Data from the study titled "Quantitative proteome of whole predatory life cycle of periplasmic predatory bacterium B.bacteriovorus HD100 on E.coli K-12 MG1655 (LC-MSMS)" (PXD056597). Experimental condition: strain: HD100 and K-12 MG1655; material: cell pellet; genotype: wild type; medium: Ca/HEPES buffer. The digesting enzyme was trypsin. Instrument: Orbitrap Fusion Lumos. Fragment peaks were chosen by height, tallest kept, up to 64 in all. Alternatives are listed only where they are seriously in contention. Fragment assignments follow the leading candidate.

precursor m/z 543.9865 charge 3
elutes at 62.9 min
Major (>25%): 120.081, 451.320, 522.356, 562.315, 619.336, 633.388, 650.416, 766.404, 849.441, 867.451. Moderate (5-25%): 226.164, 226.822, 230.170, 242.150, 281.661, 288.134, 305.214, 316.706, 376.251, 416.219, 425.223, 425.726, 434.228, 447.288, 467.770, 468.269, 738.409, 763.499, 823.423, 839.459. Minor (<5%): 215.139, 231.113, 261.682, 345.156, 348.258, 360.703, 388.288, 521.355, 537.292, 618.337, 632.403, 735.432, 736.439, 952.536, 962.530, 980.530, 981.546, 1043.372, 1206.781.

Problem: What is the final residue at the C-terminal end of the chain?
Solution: Lysine, i.e. K.

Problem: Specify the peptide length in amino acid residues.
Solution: Length: 10 residues.

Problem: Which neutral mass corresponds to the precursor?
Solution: (m/z − 1.00728) × 3 = 1628.938 Da.

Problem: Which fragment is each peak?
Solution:
imm(F)	120.081
internal TL	215.139
y1²⁺	226.164
internal LQ	242.150
y2²⁺	261.682
tag ion	305.214
a1	348.258
b1	376.251
b2	447.288
y1	451.320
y2	522.356
b3	562.315
b4	619.336
y3-H2O	632.403
y3-NH3	633.388
y3	650.416
a5	738.409
y4	763.499
b5	766.404
a6	839.459
b6-H2O	849.441
b6	867.451
a7	952.536
b7-H2O	962.530
b7	980.530

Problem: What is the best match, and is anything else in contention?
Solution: (tmtpro)-AADGFTLQAK(tmtpro) [near certain]

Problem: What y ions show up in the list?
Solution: y1, y2, y3 and y4.

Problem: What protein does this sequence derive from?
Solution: Uncharacterized protein (Bd1580, Q6MMP6), residues 81 to 90.

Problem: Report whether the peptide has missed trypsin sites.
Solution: No.